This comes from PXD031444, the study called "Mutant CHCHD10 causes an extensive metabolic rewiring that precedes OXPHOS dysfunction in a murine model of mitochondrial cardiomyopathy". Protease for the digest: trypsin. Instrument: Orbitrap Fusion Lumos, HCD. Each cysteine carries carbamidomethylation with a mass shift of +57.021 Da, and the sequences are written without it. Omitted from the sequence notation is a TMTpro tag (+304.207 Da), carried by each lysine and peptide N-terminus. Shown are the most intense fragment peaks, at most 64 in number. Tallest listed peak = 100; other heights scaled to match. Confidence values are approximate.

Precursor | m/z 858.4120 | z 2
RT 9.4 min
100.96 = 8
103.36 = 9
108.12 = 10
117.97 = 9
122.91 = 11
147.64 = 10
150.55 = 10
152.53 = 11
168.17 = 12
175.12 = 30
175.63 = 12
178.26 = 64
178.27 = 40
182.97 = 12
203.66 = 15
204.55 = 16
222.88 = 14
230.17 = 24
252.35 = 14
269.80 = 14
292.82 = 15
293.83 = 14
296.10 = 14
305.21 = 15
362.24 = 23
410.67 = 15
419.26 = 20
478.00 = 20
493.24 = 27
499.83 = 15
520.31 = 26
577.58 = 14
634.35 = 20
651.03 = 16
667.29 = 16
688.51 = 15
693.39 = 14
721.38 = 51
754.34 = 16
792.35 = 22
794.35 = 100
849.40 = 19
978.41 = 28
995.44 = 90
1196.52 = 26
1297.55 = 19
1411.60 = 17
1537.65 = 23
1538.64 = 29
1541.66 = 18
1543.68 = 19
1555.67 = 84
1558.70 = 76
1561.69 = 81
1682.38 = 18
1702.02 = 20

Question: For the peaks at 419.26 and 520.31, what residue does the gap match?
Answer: Gap: 101.05 | Match: threonine (T) | Residue mass: 101.05

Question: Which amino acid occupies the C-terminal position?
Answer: Arginine [R].

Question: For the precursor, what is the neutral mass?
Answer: Multiplying (m/z − 1.00728) by 2 gives a neutral mass of 1714.809 Da.

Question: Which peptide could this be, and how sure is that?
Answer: GGTGGSPGSSSSSGSSR (prob. 99%)

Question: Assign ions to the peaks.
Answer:
y(1) 175.12
y(5) 493.24
y(8) 754.34
y(11) 995.44
y(14) 1196.52
y(15) 1297.55
b(1) 362.24
b(2) 419.26
b(3) 520.31
b(5) 634.35
b(6) 721.38
y(11)-NH3 978.41
a(6) 693.39
precursor-H2O++ 849.40
intact tag 305.21

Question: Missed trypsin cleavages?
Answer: No, none.